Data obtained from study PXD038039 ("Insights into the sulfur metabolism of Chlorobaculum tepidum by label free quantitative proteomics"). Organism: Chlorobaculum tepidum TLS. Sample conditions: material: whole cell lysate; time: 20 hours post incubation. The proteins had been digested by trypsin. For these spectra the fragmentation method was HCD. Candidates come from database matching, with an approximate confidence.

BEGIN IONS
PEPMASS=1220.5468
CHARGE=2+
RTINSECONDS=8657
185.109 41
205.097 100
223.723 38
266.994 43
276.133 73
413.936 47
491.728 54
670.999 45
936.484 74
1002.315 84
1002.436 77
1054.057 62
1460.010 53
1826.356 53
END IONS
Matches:
#1 FGALSDLTEEDFDYTM[+15.9949]NTNLK (prob. 60%)
Measured neutral mass: 2439.079 Da
Identified fragments: 205.10 is b2, 276.13 is b3, 936.48 is y8-CH4SO